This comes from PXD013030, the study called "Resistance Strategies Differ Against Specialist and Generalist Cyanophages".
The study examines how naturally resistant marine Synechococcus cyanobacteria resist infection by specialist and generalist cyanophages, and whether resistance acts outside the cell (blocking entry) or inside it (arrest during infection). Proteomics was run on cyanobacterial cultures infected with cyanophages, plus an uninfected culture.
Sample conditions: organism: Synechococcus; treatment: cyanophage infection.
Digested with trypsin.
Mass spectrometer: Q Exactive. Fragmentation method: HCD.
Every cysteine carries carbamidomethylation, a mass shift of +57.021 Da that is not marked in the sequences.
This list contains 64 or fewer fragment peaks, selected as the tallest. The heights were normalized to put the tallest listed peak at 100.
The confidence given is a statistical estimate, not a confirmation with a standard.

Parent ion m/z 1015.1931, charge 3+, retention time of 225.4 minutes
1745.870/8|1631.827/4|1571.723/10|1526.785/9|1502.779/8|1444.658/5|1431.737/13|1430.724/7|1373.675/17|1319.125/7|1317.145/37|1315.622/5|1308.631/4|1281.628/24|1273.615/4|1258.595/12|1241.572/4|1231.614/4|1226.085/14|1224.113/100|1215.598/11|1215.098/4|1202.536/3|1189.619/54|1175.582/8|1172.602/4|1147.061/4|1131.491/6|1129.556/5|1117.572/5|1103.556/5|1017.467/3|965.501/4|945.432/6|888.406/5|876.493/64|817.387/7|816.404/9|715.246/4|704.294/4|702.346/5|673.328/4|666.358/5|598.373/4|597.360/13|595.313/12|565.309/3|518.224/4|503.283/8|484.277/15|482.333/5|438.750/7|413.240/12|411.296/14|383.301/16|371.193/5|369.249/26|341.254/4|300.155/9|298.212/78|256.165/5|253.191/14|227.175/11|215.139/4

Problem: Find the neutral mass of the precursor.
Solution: A neutral mass of 3042.557 Da follows from (m/z − 1.00728) × 3.

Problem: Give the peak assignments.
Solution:
m/z 1224.11: y22^2
m/z 298.21: b3
m/z 876.49: y7
m/z 1189.62: y10
m/z 1317.15: y24^2
m/z 369.25: int ALIA
m/z 1281.63: y23^2
m/z 1373.68: y25^2
m/z 383.30: a4
m/z 411.30: b4
m/z 1431.74: y12
m/z 597.36: b6
m/z 595.31: y10^2
m/z 413.24: int LIAD
m/z 227.18: int LI
m/z 1215.60: y22-NH3^2
m/z 300.16: int IAD
m/z 1502.78: y13
m/z 1175.58: y21^2
m/z 1745.87: y15
m/z 438.75: y7^2
m/z 482.33: b5
m/z 1103.56: y19^2
m/z 666.36: y5
m/z 1147.06: y20^2
m/z 1308.63: y24-NH3^2
m/z 965.50: y17^2
m/z 1631.83: y14
m/z 518.22: int PGSFE
m/z 1172.60: y10-NH3
m/z 1215.10: y22-H2O^2
m/z 215.14: int LT
m/z 565.31: y4

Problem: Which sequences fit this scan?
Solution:
1. IALIADPGSFEALNEALEPTDPLTFKDR (very strong)

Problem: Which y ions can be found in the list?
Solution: y4, y5, y7, y10, y12, y13, y14, y15, y17, y19, y20, y21, y22, y23, y24 and y25.